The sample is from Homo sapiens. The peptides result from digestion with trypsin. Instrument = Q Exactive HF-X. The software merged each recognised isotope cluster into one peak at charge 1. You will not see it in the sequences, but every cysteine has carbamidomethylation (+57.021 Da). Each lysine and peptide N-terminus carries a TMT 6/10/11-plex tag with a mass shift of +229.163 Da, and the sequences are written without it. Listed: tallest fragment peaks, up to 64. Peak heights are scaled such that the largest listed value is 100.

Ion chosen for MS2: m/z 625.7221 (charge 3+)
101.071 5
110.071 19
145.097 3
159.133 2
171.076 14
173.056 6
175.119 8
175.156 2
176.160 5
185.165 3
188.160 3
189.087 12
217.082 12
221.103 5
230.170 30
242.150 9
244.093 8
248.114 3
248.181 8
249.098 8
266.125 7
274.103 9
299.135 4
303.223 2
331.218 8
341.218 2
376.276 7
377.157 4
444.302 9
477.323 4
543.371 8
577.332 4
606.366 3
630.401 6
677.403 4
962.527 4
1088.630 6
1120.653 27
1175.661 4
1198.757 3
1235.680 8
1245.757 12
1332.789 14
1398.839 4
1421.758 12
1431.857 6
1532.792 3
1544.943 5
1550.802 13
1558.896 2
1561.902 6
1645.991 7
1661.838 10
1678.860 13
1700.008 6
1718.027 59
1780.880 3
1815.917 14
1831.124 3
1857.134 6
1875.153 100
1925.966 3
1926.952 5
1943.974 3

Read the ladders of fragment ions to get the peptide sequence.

Taking the precursor at m/z 625.7221 with its charge of 3+, we get a neutral mass of 1874.144 Da.

y-ion series, C-terminus onward, starting at 19.018 (water plus a proton):
y1 376.276: +357.258 = K(+229.16)
y2 477.323: +101.047 = T
y3 606.366: +129.043 = E
y4 677.403: +71.037 = A
y 1245.757: +568.354 = a gap of unknown composition
y 1332.789: +87.032 = S
y 1431.857: +99.068 = V
y 1544.943: +113.086 = L/I
How far from the last y ion to MH+? 330.21 = T with the terminal +229.16

b series, N-terminal end first, starting from the mass of a proton (1.007):
b1 331.218: +330.211 = T with the terminal +229.16
b2 444.302: +113.084 = L/I
b3 543.371: +99.069 = V
b4 630.401: +87.030 = S
b 1198.757: +568.356 = a gap of unknown composition
b 1398.839: +200.082 = maybe A + E; order not shown
The gap from the last b ion to the whole peptide (MH+, less water) is 458.30, which corresponds to maybe K(+229.16) + T; order not shown

Together the steps give TLVS[568.356]AETK, with each open stretch written as its mass. I and L are not distinguished.

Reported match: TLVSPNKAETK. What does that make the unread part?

PNK[+229.1629] weighs 568.354, for the gap of 568.356.
Total: 1874.145 Da calculated, 1874.144 Da from the precursor.

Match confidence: confident, 99%
Explained peaks:
376.276 → y1
477.323 → y2
606.366 → y3
677.403 → y4
1245.757 → y7
1332.789 → y8
1431.857 → y9
1544.943 → y10
331.218 → b1
444.302 → b2
543.371 → b3
630.401 → b4
1198.757 → b7
1398.839 → b9
303.223 → a1
1875.153 → precursor
230.170 → cleaved tag